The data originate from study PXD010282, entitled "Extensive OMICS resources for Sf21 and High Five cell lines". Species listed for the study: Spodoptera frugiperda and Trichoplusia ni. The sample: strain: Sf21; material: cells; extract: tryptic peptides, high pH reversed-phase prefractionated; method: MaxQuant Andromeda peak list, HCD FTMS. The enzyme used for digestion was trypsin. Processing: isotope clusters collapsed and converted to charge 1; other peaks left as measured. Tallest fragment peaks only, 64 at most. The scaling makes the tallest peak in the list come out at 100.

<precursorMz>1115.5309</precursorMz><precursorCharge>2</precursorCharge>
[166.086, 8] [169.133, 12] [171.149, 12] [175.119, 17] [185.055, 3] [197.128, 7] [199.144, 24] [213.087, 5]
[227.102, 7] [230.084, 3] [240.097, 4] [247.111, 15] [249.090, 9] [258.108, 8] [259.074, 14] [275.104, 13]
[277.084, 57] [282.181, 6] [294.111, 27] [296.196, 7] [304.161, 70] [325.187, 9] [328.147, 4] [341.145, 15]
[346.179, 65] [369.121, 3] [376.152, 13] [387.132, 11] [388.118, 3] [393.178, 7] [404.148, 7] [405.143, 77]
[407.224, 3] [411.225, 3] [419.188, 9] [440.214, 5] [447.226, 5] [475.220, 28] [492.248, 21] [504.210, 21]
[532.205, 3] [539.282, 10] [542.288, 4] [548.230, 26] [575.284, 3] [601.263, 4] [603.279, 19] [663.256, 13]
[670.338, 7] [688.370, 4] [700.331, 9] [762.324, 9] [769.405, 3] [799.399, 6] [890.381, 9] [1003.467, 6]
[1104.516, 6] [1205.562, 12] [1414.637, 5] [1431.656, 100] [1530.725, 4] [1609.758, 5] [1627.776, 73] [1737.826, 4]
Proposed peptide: VVM(+15.99)EQPVPETTLQVDEDER
Conf.: near certain
Other candidates: none found
Modified residues: oxidation on M3
Chemical formula: C93H152N24O37S
Calculated mass: 2229.0471 Da
Matched intensity: 85%
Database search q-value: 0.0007
Neutral mass: 2229.047 Da
Order not fixed by the main ion series: P8-E9
Peak assignments: y12 (1431.656); M(+15.99)EQ internal (405.143); y14 (1627.776); y2 (304.161); b3 (346.179); M(+15.99)E internal (277.084); b4 (475.220); y4 (548.230); b2 (199.144); VM(+15.99)EQ internal (504.210); b5 (603.279); y1 (175.119); VM(+15.99) internal (247.111); M(+15.99)E-H2O internal (259.074); y5 (663.256); VM(+15.99)E internal (376.152); PV-CO internal (169.133); a2 (171.149); y10 (1205.562); M(+15.99)EQ-H2O internal (387.132); b5-CH4SO (539.282); y6 (762.324); b6 (700.331); M(+15.99)E-CO internal (249.090); QPV internal (325.187); y3 (419.188); y7 (890.381); EQ internal (258.108); PETTLQ internal (670.338); PV internal (197.128); PE internal (227.102); y8 (1003.467); y9 (1104.516); b3-CH4SO (282.181); b7 (799.399); a4 (447.226); y14-H2O (1609.758); y12-NH3 (1414.637); PET internal (328.147); y15-H2O (1737.826); y13 (1530.725); EQ-H2O internal (240.097); b4-CH4SO (411.225); a5 (575.284)